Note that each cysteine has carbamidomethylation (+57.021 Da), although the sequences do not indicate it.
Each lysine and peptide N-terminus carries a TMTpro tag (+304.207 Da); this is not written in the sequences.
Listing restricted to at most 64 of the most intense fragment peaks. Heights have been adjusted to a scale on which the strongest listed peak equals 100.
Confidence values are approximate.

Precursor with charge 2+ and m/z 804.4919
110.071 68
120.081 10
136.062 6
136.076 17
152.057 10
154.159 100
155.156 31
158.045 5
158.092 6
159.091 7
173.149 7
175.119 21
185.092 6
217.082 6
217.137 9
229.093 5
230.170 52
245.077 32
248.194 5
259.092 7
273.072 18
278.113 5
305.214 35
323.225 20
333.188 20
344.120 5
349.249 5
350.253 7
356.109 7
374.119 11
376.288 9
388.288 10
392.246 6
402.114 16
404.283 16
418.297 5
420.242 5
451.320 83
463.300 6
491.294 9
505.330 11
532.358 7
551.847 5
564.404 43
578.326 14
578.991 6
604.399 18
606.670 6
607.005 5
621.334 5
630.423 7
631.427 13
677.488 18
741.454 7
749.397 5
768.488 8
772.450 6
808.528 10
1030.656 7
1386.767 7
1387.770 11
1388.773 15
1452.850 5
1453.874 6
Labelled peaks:
451.320,y1
564.404,y2
305.214,cleaved tag
677.488,y3
578.326,b2
491.294,b1
1030.656,y6
159.091,W immonium
463.300,a1
Proposed peptides:
#1 WSPQQLLK (prob. 0.95)
Calculated mass: 1606.9692 Da
Backbone bonds with an ion: 5 of 7
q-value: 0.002
Protein's organism: Homo sapiens
Order not fixed by the main ion series: P3-Q5

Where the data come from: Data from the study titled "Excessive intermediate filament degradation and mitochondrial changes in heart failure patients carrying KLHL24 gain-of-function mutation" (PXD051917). The sample comes from Homo sapiens. Enzyme: trypsin. Note that the data were acquired on Orbitrap Exploris 480 with HCD fragmentation.